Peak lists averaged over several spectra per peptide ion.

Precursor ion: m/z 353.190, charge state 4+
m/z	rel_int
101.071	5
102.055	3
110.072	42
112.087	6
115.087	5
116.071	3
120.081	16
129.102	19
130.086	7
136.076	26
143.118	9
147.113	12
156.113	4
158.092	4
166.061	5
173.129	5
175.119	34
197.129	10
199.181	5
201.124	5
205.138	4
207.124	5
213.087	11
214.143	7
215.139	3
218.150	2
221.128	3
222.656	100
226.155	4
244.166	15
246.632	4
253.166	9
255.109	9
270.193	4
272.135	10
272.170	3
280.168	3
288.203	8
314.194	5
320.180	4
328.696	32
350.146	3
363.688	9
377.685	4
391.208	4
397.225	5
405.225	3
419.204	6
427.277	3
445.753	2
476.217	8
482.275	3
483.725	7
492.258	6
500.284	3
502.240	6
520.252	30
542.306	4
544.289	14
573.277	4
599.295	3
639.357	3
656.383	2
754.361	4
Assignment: DRFTPHPDLRR [0.99]
Molecular formula: C61H96N22O17; Theoretical neutral mass: 1408.7324 Da; From protein: Glutarate 2-hydroxylase (glaH, P76621); Residues: 295-305; Species: Escherichia coli; Order not fixed by the main ion series: D1-R2, L9-R10
Assigned peaks: 222.656 y3 2+, 110.072 imm. H, 175.119 y1, 328.696 y5 2+, 520.252 b4, 120.081 imm. F, 213.087 PD internal, 272.135 b2, 255.109 b2-NH3, 214.143 y3-NH3 2+, 483.725 b8 2+, 112.087 imm. R-NH3, 419.204 b3, 492.258 a4, 502.240 b4-H2O, 314.194 y2-NH3, 397.225 y6 2+, 270.193 LR internal, 754.361 b6, 158.092 y1-NH3, 377.685 b6 2+, 320.180 y5-NH3 2+, 391.208 a3, 542.306 y4-NH3, 639.357 y5-NH3, 427.277 y3-NH3, 280.168 y4 2+, 482.275 PDLR internal, 350.146 HPD internal, 405.225 RFT internal, 599.295 b5-H2O, 656.383 y5, 445.753 y7 2+

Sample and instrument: The sample was taken from Escherichia coli. Peptide fragmentation: HCD.